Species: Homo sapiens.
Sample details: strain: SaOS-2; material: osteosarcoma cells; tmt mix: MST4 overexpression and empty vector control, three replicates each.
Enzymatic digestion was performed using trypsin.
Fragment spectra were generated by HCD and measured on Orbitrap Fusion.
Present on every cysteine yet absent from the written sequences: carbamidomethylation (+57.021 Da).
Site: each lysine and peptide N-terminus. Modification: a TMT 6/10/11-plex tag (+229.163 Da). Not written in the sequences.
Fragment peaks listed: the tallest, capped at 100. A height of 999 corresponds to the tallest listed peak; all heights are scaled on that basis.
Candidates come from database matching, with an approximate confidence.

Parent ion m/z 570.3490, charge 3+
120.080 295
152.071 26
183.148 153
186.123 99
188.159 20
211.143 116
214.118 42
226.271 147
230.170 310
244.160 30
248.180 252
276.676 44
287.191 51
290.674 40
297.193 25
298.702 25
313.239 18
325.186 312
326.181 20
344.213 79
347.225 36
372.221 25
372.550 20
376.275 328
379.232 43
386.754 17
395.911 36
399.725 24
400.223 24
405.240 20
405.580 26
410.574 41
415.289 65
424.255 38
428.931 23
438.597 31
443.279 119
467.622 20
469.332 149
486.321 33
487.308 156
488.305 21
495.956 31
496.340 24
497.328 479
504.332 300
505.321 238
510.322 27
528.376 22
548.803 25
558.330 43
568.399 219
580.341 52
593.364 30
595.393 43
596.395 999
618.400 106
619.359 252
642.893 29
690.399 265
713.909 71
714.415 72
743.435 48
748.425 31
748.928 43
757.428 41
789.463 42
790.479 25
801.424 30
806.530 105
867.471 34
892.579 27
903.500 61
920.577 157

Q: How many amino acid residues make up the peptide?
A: The peptide is 12 residues long.

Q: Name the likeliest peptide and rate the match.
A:
1) GPIVPLNVADQK | 99%

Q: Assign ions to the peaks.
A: [(596.395, "b4"), (497.328, "b3"), (376.275, "y1"), (325.186, "internal PLN"), (230.170, "whole tag"), (504.332, "y2"), (690.399, "y4"), (619.359, "y3"), (568.399, "a4"), (920.577, "b7"), (487.308, "y2-NH3"), (183.148, "internal PI-CO"), (469.332, "a3"), (211.143, "internal PI"), (806.530, "b6"), (186.123, "internal NV-CO"), (903.500, "y6"), (287.191, "b1"), (789.463, "y5"), (214.118, "internal NV"), (424.255, "internal VPLN"), (486.321, "y2-H2O"), (244.160, "y2-NH3(2+)"), (892.579, "a7")]

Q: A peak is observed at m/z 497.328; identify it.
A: The signal at m/z 497.328 is annotated b3: the first 3 residues (GPI), charge 1+.

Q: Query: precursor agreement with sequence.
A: The calculated m/z comes out at 570.3502, for an error of -2.2 ppm.

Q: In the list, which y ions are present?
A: y1, y2, y3, y4, y5 and y6.